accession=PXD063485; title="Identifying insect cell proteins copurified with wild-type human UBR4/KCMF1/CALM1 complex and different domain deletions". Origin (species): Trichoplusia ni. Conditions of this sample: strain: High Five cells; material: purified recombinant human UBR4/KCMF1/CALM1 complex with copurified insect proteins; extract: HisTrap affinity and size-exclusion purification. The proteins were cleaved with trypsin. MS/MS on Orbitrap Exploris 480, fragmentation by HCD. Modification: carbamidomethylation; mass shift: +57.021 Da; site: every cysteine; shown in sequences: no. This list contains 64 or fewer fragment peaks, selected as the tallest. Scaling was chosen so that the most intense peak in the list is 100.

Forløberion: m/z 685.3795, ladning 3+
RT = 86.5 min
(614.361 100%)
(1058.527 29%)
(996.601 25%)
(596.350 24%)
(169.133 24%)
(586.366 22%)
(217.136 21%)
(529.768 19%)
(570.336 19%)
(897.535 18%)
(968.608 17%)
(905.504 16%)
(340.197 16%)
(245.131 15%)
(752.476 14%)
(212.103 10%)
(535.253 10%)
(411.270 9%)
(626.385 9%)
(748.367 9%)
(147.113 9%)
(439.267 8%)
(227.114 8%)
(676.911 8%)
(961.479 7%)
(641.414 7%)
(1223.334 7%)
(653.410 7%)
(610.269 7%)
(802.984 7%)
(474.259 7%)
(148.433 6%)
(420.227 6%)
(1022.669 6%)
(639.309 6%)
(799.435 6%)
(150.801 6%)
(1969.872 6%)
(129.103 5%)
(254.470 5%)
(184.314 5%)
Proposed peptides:
- LMVIVRNAVPNVNVDAAMK 99%
Elemental formula: C89H156N26O25S2; Bond coverage: 9 of 18; Source protein: Nuclear RNA export factor 1 (LOC113495664, A0A7E5VQ76); Residues: 169-187
Explained peaks: y1 (147.113), y4 (420.227), y5 (535.253), y7 (748.367), y9 (961.479), y10 (1058.527), y10^2 (529.768), y15^2 (799.435), y17^2 (905.504), b2 (245.131), b8 (897.535), b9 (996.601), y1-18 (129.103), a2 (217.136), a9 (968.608), PNVNVD internal (639.309)